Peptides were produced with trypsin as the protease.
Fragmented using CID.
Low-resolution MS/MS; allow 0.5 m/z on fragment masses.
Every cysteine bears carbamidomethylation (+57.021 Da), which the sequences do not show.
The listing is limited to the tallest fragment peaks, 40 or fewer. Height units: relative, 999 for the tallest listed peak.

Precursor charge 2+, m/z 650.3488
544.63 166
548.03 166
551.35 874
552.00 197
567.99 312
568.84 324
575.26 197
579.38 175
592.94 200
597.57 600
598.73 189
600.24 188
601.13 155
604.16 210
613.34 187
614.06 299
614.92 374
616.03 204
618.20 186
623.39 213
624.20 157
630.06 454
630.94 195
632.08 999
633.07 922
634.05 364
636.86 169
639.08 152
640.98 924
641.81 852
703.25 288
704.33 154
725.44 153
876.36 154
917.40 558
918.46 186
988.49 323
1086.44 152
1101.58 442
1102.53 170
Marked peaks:
- 575.26: y5
- 703.25: y6 +Q
- 917.40: y8 +DV
- 988.49: y9 +A
- 1101.58: y10 +L
- 551.35: y10(2+)
- 725.44: b7
- 579.38: b6-18
- 704.33: y6 iso1
- 918.46: y8 iso1
- 1102.53: y10 iso1
Candidate sequences:
1. VVLADVQDDLGR	99%
Calculated monoisotopic mass: 1298.6830 Da
Mass error: +0.0 ppm
Share of listed intensity explained: 27%
Bonds covered: 5 of 11
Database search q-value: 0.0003
Precursor neutral mass: 1298.683 Da
Stretches of unproven order: D5-V6, D8-R12